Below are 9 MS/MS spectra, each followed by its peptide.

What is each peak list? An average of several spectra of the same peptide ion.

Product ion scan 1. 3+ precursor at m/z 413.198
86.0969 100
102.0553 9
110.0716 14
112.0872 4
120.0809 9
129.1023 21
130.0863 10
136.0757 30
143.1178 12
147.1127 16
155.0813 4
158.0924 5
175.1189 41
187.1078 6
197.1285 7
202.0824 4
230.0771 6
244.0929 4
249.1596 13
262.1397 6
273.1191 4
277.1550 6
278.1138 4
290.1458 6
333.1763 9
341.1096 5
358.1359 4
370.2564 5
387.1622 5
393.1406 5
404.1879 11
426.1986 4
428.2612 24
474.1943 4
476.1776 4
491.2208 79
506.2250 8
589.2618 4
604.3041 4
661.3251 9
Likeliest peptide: LYNDAGISNDR, probability 99%
Calculated mass: 1236.5735 Da
From protein: Transaldolase B (talB, P0A870)
Fragment assignments: y1+ = 175.12 | y2+ = 290.15 | y3+ = 404.19 | y4+ = 491.22 | y5+ = 604.30 | y6+ = 661.33 | b2+ = 277.16 | b4+ = 506.23 | y1-NH3+ = 158.09 | y2-NH3+ = 273.12 | y3-NH3+ = 387.16 | y4-NH3+ = 474.19 | a2+ = 249.16 | internal SN = 202.08 | internal ND = 230.08 | internal DAG = 244.09 | internal YN = 278.11 | internal NDAG = 358.14 | internal YND = 393.14 | immonium L/I = 86.10 | immonium R-NH3 = 112.09 | immonium Y = 136.08

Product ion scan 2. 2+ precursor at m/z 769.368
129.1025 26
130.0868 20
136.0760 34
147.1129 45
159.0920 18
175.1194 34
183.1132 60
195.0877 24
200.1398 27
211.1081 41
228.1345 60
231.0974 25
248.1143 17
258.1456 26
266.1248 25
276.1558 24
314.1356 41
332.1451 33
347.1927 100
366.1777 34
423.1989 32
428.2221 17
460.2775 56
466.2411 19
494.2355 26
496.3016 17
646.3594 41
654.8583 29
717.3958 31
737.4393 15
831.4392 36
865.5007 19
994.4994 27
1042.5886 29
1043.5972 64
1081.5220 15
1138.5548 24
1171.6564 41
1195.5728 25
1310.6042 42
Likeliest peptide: LNN(deam)GGSYNAWIAEK, probability 99%
Calculated mass: 1536.7209 Da
Fragment assignments: y1+ = 147.11 | y2+ = 276.16 | y3+ = 347.19 | y4+ = 460.28 | y5+ = 646.36 | y6+ = 717.40 | y7+ = 831.44 | y8+ = 994.50 | y10+ = 1138.55 | y11+ = 1195.57 | y12+ = 1310.60 | b2+ = 228.13 | y1-H2O+ = 129.10 | y1-NH3+ = 130.09 | y2-H2O+ = 258.15 | b2-NH3+ = 211.11 | a2+ = 200.14 | immonium Y = 136.08 | immonium W = 159.09

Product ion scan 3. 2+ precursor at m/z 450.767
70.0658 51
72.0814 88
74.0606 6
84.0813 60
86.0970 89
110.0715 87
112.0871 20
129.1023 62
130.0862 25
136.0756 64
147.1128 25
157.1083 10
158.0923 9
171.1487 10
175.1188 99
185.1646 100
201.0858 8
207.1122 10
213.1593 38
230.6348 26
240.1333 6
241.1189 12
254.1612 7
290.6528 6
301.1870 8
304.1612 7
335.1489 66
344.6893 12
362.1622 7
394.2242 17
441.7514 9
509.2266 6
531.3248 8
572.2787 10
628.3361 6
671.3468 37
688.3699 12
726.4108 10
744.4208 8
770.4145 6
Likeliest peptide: LVVERER, probability 98%
Calculated mass: 899.5189 Da
From protein: DNA topoisomerase 1 (topA, P06612)
Fragment assignments: y1+ = 175.12 | y2+ = 304.16 | y5+ = 688.37 | y5++ = 344.69 | y6++ = 394.22 | b2+ = 213.16 | b6+ = 726.41 | y1-H2O+ = 157.11 | y1-NH3+ = 158.09 | y4-NH3+ = 572.28 | y5-NH3+ = 671.35 | y6-NH3+ = 770.41 | a2+ = 185.16 | immonium V = 72.08 | immonium L/I = 86.10 | immonium R-NH3 = 112.09

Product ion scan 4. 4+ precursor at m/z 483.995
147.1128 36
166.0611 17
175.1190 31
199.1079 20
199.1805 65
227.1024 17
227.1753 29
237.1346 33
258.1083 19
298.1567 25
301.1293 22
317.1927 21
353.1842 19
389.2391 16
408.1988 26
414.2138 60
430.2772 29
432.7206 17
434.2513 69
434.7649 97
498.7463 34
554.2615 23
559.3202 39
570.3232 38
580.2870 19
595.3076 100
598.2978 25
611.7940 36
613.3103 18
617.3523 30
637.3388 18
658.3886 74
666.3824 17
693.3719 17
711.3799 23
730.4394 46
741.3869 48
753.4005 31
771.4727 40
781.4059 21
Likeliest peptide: LYHPSLPEN(deam)QGHEIAAR, probability 99%
Calculated mass: 1931.9490 Da
From protein: Cystathionine gamma-synthase (metB, P00935)
Fragment assignments: y1+ = 175.12 | y3+ = 317.19 | y4+ = 430.28 | y5+ = 559.32 | y7+ = 753.40 | y9++ = 498.75 | y11++ = 611.79 | y11+++ = 408.20 | b3+ = 414.21 | b5+ = 598.30 | b6+ = 711.38 | y8-NH3++ = 432.72 | y10-H2O++ = 554.26 | b5-H2O+ = 580.29 | b6-H2O+ = 693.37

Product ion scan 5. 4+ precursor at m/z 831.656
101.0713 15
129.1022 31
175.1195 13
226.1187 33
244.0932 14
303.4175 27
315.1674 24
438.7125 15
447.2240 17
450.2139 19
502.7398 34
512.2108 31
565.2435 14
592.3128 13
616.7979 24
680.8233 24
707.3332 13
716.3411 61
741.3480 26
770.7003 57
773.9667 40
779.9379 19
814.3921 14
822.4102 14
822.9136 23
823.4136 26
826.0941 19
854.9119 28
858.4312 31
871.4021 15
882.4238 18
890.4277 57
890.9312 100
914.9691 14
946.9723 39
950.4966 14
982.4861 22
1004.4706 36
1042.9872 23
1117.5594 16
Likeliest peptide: M(ox)GVKISDEQLDQAIANIAKQNNM(ox)TLDQM(ox)R, probability 90%
Calculated mass: 3322.5956 Da
From protein: Chaperone SurA (surA, P0ABZ6)
Fragment assignments: y1+ = 175.12 | y3+ = 450.21 | y4+ = 565.24 | y12++ = 741.35 | y14++ = 854.91 | y15++ = 890.43 | y16++ = 946.97 | y17++ = 982.49 | b8++ = 438.71 | b9+ = 1004.47 | b9++ = 502.74 | b10+ = 1117.56 | b11++ = 616.80 | b12++ = 680.82 | b13++ = 716.34 | y8-NH3++ = 512.21 | y14-CH4SO++ = 822.91 | y15-CH4SO++ = 858.43 | y16-CH4SO++ = 914.97 | y17-CH4SO++ = 950.50 | b13-H2O++ = 707.33 | internal DQ = 244.09 | immonium Q = 101.07 | y14-CH4SO++ isotope = 823.41 | y15++ isotope = 890.93

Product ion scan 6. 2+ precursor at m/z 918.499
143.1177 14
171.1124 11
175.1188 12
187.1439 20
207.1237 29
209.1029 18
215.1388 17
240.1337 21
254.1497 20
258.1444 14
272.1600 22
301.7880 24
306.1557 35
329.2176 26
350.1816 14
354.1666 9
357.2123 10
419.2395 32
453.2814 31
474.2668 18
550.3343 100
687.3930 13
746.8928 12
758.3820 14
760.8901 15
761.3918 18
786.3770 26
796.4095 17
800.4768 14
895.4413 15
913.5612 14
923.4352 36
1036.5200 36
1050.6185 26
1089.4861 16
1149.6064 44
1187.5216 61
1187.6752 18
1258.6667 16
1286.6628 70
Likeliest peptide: LSGVYEHHILHPHALL, probability 99%
Calculated mass: 1834.9842 Da
From protein: Homoserine O-succinyltransferase (metAS, P07623)
Fragment assignments: y4+ = 453.28 | y5+ = 550.33 | y6+ = 687.39 | y7+ = 800.48 | y8+ = 913.56 | y9+ = 1050.62 | y10+ = 1187.68 | b3+ = 258.14 | b4+ = 357.21 | b7+ = 786.38 | b8+ = 923.44 | b9+ = 1036.52 | b10+ = 1149.61 | b11+ = 1286.66 | b13++ = 760.89 | b14++ = 796.41 | b3-H2O+ = 240.13 | a4+ = 329.22 | a7+ = 758.38 | a8+ = 895.44 | a11+ = 1258.67 | internal HA = 209.10 | internal PHA = 306.16 | internal PHAL = 419.24 | b13++ isotope = 761.39

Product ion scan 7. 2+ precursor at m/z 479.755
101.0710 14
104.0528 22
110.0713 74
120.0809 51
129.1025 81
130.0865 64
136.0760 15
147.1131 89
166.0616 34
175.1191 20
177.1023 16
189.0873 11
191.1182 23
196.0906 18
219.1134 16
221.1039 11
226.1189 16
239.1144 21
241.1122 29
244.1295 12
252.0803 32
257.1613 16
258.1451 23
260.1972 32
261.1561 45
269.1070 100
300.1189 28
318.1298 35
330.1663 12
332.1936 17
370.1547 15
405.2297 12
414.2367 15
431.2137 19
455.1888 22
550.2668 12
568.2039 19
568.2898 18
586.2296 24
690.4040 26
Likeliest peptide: MHTSELLK, probability 99%
Calculated mass: 957.4954 Da
From protein: Flagellar transcriptional regulator FlhD (flhD, P0A8S9)
Fragment assignments: y1+ = 147.11 | y2+ = 260.20 | y6+ = 690.40 | y7++ = 414.24 | b2+ = 269.11 | b3+ = 370.15 | b5+ = 586.23 | y1-H2O+ = 129.10 | y1-NH3+ = 130.09 | y7-H2O++ = 405.23 | a2+ = 241.11 | internal TS = 189.09 | internal HT-H2O = 221.10 | internal HT = 239.11 | internal TSE-H2O = 300.12 | internal TSE = 318.13 | internal SEL = 330.17 | internal TSEL = 431.21 | internal HTSE = 455.19 | immonium M = 104.05 | immonium H = 110.07

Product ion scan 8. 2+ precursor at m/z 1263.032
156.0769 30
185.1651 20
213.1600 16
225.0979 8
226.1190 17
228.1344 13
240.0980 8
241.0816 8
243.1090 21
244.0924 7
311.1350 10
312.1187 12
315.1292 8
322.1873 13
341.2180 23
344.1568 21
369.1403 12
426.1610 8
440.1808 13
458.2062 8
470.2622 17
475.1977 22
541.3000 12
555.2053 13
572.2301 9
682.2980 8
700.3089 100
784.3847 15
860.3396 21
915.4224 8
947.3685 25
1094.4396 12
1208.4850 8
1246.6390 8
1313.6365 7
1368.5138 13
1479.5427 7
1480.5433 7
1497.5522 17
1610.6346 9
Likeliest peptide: LVQEAGADMIEC(cam)NFSC(cam)PQMTSH, probability 99%
Calculated mass: 2524.0491 Da
From protein: NAD-dependent dihydropyrimidine dehydrogenase subunit PreA (preA, P25889)
Fragment assignments: y1+ = 156.08 | y2+ = 243.11 | y3+ = 344.16 | y4+ = 475.20 | y6+ = 700.31 | y7+ = 860.34 | y8+ = 947.37 | y9+ = 1094.44 | y10+ = 1208.49 | y11+ = 1368.51 | y12+ = 1497.55 | y13+ = 1610.63 | b2+ = 213.16 | b3+ = 341.22 | b4+ = 470.26 | b5+ = 541.30 | b8+ = 784.38 | b9+ = 915.42 | y2-H2O+ = 225.10 | y6-H2O+ = 682.30 | y12-H2O+ = 1479.54 | y12-NH3+ = 1480.54 | a2+ = 185.17 | internal PQ = 226.12 | internal VQ = 228.13 | internal GAD = 244.09 | internal AGAD = 315.13 | internal PQMT = 458.21

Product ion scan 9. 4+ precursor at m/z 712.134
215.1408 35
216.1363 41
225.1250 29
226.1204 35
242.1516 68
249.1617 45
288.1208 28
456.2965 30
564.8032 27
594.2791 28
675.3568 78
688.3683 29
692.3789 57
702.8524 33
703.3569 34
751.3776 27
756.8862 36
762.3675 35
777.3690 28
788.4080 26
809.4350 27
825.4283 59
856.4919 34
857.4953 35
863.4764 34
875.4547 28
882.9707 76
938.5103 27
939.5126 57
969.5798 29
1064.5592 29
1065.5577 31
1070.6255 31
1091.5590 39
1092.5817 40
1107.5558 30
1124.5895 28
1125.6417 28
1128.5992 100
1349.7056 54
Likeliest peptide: LQKLPHFEQLVYPQWLHDLQQGK, probability 90%
Calculated mass: 2844.5075 Da
From protein: Thiosulfate sulfurtransferase YnjE (ynjE, P78067)
Fragment assignments: y6+ = 688.37 | y7+ = 825.43 | y8+ = 938.51 | y9+ = 1124.59 | y11+ = 1349.71 | y11++ = 675.36 | y12++ = 756.89 | y19+++ = 788.41 | b2+ = 242.15 | y9-NH3+ = 1107.56 | b2-NH3+ = 225.13 | b18-NH3++ = 1128.60 | internal PQWLHD = 777.37

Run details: This sample is of Escherichia coli origin. Fragmentation mode: HCD.